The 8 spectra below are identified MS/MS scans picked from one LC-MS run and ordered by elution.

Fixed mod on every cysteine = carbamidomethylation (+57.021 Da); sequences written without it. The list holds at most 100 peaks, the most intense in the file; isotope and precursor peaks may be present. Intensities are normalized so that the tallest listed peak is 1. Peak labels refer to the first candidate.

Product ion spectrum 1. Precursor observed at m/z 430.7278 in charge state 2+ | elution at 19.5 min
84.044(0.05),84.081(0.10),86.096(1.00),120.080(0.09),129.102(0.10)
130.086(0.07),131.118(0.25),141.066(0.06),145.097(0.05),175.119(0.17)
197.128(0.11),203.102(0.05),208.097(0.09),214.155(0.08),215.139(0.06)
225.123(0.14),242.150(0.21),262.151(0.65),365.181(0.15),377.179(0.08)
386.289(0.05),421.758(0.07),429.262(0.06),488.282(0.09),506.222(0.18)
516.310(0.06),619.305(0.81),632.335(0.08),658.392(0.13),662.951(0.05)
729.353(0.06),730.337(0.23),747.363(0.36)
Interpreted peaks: 175.119 (y1+) | 262.151 (y2+) | 377.179 (y3+) | 506.222 (y4+) | 619.305 (y5+) | 747.363 (y6+) | 242.150 (b2+) | 729.353 (y6-H2O+) | 730.337 (y6-NH3+) | 365.181 (y6-H2O++) | 225.123 (b2-NH3+) | 214.155 (a2+) | 84.044 (immonium E-H2O) | 86.096 (immonium L/I)
Candidates:
#1 LQLEDSR, secure

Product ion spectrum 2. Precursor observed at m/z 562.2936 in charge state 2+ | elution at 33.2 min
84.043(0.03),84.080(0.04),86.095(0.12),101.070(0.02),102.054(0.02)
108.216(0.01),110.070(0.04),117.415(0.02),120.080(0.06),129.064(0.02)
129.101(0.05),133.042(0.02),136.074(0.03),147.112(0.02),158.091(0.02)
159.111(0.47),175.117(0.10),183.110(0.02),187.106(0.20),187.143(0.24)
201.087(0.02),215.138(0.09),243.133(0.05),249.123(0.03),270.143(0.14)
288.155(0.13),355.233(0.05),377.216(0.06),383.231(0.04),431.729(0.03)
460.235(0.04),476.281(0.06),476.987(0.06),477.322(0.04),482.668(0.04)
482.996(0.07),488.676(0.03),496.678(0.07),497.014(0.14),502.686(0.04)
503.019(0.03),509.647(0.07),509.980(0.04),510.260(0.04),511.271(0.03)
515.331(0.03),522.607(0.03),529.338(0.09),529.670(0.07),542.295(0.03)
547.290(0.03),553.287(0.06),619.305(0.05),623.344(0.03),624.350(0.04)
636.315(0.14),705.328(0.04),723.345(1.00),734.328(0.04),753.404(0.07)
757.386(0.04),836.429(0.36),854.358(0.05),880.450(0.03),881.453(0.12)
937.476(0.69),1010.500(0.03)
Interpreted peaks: 175.117 (y1+) | 377.216 (y3+) | 476.281 (y4+) | 636.315 (y5+) | 723.345 (y6+) | 836.429 (y7+) | 937.476 (y8+) | 187.106 (b2+) | 288.155 (b3+) | 158.091 (y1-NH3+) | 705.328 (y6-H2O+) | 460.235 (y8-H2O++) | 510.260 (y9-NH3++) | 270.143 (b3-H2O+) | 383.231 (b4-H2O+) | 159.111 (a2+) | 553.287 (prec-H2O++) | 187.143 (internal-TI-CO) | 215.138 (internal-TI) | 86.095 (immonium L/I) | 133.042 (immonium C(cam))
Candidates:
#1 SVTISCVTTR, secure

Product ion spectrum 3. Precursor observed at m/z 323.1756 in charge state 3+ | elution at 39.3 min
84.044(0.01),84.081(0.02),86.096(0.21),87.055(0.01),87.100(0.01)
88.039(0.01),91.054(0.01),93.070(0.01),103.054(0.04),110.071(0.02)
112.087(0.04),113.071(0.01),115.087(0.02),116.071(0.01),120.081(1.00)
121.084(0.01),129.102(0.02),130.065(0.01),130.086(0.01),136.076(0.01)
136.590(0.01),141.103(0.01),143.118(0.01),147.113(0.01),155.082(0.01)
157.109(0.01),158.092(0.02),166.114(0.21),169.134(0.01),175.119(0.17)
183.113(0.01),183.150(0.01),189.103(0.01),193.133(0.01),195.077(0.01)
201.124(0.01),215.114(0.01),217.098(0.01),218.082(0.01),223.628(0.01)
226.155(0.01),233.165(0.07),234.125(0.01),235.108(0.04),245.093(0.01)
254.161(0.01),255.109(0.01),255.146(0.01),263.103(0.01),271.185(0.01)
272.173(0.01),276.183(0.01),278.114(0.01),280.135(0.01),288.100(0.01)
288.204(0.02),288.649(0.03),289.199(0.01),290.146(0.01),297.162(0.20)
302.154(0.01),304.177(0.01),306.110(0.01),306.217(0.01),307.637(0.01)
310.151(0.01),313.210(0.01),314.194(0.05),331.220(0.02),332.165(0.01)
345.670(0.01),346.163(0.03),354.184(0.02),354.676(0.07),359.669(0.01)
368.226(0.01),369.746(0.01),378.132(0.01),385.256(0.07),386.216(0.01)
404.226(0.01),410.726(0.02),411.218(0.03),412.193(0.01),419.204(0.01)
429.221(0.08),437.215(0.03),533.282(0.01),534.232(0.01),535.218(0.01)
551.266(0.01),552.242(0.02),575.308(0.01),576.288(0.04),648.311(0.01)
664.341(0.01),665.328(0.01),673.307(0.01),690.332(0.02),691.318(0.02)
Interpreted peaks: 175.119 (y1+) | 331.220 (y2+) | 166.114 (y2++) | 223.628 (y3++) | 297.162 (y4++) | 354.184 (y5++) | 410.726 (y6++) | 157.109 (y1-H2O+) | 158.092 (y1-NH3+) | 313.210 (y2-H2O+) | 314.194 (y2-NH3+) | 429.221 (y3-NH3+) | 215.114 (y3-NH3++) | 575.308 (y4-H2O+) | 576.288 (y4-NH3+) | 288.649 (y4-NH3++) | 690.332 (y5-NH3+) | 345.670 (y5-NH3++) | 233.165 (a2+) | 235.108 (internal-FD-CO) | 263.103 (internal-FD) | 419.204 (internal-FDR) | 86.096 (immonium L/I) | 87.055 (immonium N) | 88.039 (immonium D) | 112.087 (immonium R-NH3) | 120.081 (immonium F) | 87.100 (immonium L/I iso1) | 121.084 (immonium F iso1)
Candidates:
#1 FLNFDRR, secure

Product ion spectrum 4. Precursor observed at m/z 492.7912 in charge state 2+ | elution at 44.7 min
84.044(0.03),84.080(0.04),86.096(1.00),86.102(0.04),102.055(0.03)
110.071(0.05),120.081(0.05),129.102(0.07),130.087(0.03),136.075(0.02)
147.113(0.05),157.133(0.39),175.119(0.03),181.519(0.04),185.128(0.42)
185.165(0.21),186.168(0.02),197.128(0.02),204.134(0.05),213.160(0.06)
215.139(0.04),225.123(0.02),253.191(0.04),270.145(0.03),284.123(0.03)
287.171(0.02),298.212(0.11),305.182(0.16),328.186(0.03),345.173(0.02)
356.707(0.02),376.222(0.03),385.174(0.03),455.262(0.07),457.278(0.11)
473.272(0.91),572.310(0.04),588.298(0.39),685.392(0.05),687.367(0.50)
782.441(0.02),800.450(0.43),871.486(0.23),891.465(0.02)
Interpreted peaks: 147.113 (y1+) | 204.134 (y2+) | 305.182 (y3+) | 376.222 (y4+) | 473.272 (y5+) | 588.298 (y6+) | 687.367 (y7+) | 800.450 (y8+) | 871.486 (y9+) | 185.128 (b2+) | 298.212 (b3+) | 129.102 (y1-H2O+) | 130.087 (y1-NH3+) | 287.171 (y3-H2O+) | 455.262 (y5-H2O+) | 782.441 (y8-H2O+) | 157.133 (a2+) | 185.165 (internal-IV-CO) | 213.160 (internal-IV) | 270.145 (internal-PAT) | 284.123 (internal-DPA) | 328.186 (internal-IVD) | 385.174 (internal-DPAT) | 84.080 (immonium K-NH3) | 86.096 (immonium L/I) | 186.168 (internal-IV-CO iso1)
Candidates:
#1 LAIVDPATGK, secure

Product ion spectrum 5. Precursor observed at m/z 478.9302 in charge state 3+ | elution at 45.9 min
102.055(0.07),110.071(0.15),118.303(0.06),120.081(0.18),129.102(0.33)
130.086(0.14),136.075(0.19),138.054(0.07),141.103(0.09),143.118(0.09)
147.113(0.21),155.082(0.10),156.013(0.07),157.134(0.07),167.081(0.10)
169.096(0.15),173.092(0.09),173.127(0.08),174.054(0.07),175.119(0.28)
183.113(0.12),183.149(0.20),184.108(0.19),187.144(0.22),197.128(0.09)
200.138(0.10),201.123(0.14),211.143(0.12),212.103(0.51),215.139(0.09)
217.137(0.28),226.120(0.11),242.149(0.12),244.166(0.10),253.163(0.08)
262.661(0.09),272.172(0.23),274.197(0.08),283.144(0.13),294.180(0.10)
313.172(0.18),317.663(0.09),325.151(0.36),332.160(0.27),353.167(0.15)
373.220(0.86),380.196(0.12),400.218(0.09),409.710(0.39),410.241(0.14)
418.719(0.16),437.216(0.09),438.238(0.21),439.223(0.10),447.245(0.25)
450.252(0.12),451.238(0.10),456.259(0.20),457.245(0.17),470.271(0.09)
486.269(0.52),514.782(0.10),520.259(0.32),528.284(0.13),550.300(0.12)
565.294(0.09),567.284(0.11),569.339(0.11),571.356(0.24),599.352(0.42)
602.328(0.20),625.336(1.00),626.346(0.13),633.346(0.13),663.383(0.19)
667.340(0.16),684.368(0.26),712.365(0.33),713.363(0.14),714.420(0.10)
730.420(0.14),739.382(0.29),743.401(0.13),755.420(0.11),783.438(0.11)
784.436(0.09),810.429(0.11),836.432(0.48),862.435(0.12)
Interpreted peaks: 147.113 (y1+) | 294.180 (y2+) | 457.245 (y3+) | 528.284 (y4+) | 625.336 (y5+) | 313.172 (y5++) | 739.382 (y6+) | 836.432 (y7+) | 418.719 (y7++) | 200.138 (b2+) | 486.269 (b6+) | 599.352 (b7+) | 129.102 (y1-H2O+) | 130.086 (y1-NH3+) | 183.113 (b2-NH3+) | 253.163 (b3-H2O+) | 571.356 (a7+) | 332.160 (internal-PAY) | 380.196 (internal-PNPA) | 120.081 (immonium F) | 136.075 (immonium Y) | 626.346 (y5+ iso1)
Candidates:
#1 KAAASGIPNPAYFK, secure

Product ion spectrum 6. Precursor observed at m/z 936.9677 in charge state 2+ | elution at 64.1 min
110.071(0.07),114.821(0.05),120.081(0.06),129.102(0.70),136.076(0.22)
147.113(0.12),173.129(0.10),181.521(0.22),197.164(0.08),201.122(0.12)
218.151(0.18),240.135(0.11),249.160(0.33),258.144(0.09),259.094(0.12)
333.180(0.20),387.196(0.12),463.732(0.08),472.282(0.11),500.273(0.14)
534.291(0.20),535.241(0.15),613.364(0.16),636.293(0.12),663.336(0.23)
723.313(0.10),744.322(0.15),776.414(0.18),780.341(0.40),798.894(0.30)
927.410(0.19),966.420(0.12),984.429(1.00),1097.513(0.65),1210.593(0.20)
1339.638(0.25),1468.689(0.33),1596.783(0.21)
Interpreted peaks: 147.113 (y1+) | 218.151 (y2+) | 333.180 (y3+) | 535.241 (y5+) | 636.293 (y6+) | 723.313 (y7+) | 780.341 (y8+) | 927.410 (y9+) | 984.429 (y10+) | 1097.513 (y11+) | 1210.593 (y12+) | 1339.638 (y13+) | 1468.689 (y14+) | 1596.783 (y15+) | 798.894 (y15++) | 534.291 (b4+) | 663.336 (b5+) | 776.414 (b6+) | 129.102 (y1-H2O+) | 201.122 (y2-NH3+) | 966.420 (y10-H2O+) | 249.160 (a2+) | 240.135 (internal-KE-H2O) | 258.144 (internal-KE) | 259.094 (internal-EE) | 500.273 (internal-IKEE) | 120.081 (immonium F) | 136.076 (immonium Y)
Candidates:
#1 YIKEEILGFGSTSDDAK, secure

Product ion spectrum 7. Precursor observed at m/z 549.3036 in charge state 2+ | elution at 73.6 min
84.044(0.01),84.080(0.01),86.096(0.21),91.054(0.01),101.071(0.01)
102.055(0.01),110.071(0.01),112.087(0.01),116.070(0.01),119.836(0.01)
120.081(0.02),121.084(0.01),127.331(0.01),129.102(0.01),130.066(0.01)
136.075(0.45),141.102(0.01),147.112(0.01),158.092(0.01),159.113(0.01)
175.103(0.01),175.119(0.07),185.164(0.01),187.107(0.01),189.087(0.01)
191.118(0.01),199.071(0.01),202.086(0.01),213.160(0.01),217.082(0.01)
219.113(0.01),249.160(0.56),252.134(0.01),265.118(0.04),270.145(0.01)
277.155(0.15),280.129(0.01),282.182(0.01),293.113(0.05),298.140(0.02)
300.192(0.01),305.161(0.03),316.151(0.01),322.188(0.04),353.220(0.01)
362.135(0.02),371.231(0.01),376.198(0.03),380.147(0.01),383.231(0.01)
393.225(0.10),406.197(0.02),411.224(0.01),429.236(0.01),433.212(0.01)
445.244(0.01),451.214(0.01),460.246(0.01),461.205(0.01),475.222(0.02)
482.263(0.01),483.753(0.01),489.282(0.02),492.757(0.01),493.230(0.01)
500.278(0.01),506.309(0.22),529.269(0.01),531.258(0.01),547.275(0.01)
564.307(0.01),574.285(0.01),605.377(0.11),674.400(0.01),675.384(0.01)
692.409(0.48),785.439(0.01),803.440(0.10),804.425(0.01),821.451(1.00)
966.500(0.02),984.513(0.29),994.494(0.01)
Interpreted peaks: 175.119 (y1+) | 322.188 (y2+) | 393.225 (y3+) | 506.309 (y4+) | 605.377 (y5+) | 692.409 (y6+) | 821.451 (y7+) | 984.513 (y8+) | 492.757 (y8++) | 277.155 (b2+) | 406.197 (b3+) | 493.230 (b4+) | 158.092 (y1-NH3+) | 305.161 (y2-NH3+) | 376.198 (y3-NH3+) | 489.282 (y4-NH3+) | 674.400 (y6-H2O+) | 675.384 (y6-NH3+) | 803.440 (y7-H2O+) | 804.425 (y7-NH3+) | 966.500 (y8-H2O+) | 483.753 (y8-H2O++) | 475.222 (b4-H2O+) | 574.285 (b5-H2O+) | 249.160 (a2+) | 159.113 (internal-SV-CO) | 185.164 (internal-VL-CO) | 187.107 (internal-SV) | 189.087 (internal-ES-CO) | 191.118 (internal-AF-CO) | 199.071 (internal-ES-H2O) | 213.160 (internal-VL) | 217.082 (internal-ES) | 219.113 (internal-AF) | 265.118 (internal-YE-CO) | 282.182 (internal-SVL-H2O) | 293.113 (internal-YE) | 298.140 (internal-ESV-H2O) | 300.192 (internal-SVL) | 316.151 (internal-ESV) | 362.135 (internal-YES-H2O) | 371.231 (internal-SVLA) | 380.147 (internal-YES) | 429.236 (internal-ESVL) | 84.044 (immonium E-H2O) | 86.096 (immonium L/I) | 102.055 (immonium E) | 112.087 (immonium R-NH3) | 120.081 (immonium F) | 136.075 (immonium Y) | 121.084 (immonium F iso1)
Candidates:
#1 LYESVLAFR, secure

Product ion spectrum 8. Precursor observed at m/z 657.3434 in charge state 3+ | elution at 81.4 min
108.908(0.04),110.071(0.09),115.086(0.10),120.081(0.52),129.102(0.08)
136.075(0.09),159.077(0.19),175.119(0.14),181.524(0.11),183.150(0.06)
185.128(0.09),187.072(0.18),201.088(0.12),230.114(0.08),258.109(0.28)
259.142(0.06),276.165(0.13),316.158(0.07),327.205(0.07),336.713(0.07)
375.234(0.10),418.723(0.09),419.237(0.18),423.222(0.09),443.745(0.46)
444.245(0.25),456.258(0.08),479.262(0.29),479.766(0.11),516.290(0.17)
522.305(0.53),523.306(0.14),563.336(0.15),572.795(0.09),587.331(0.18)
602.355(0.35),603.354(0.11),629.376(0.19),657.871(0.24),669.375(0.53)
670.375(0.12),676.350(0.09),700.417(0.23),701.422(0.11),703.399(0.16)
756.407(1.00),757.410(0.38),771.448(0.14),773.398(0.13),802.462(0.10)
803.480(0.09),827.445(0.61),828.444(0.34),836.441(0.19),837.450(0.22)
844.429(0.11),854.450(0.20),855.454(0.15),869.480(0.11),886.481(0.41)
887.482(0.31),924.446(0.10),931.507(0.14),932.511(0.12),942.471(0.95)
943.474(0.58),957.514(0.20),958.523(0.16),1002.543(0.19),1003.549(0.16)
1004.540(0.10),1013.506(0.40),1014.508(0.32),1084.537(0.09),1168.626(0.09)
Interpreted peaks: 175.119 (y1+) | 276.165 (y2+) | 375.234 (y3+) | 522.305 (y4+) | 669.375 (y5+) | 756.407 (y6+) | 827.445 (y7+) | 942.471 (y8+) | 1013.506 (y9+) | 1084.537 (y10+) | 419.237 (b4+) | 516.290 (b5+) | 629.376 (b6+) | 700.417 (b7+) | 771.448 (b8+) | 886.481 (b9+) | 443.745 (b9++) | 957.514 (b10+) | 479.262 (b10++) | 259.142 (y2-NH3+) | 924.446 (y8-H2O+) | 183.150 (a2+) | 159.077 (internal-AS) | 185.128 (internal-LA) | 187.072 (internal-AD) | 258.109 (internal-AAD) | 587.331 (internal-PHAPLA) | 110.071 (immonium H) | 120.081 (immonium F) | 444.245 (b9++ iso1) | 479.766 (b10++ iso1) | 523.306 (y4+ iso1) | 670.375 (y5+ iso1) | 701.422 (b7+ iso1) | 757.410 (y6+ iso1) | 828.444 (y7+ iso1) | 887.482 (b9+ iso1) | 943.474 (y8+ iso1) | 958.523 (b10+ iso1) | 1014.508 (y9+ iso1)
Candidates:
#1 LPHAPLAADAADASFFVTR, secure

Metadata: Source organism: Toxoplasma gondii ME49. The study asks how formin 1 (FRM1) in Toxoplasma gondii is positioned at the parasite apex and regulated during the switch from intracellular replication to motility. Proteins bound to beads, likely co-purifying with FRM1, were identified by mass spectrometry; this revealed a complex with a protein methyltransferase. Recorded for this sample: strain: ME49; extract: in-gel tryptic digest. Enzyme used for proteolysis: trypsin. Acquired on Orbitrap Eclipse.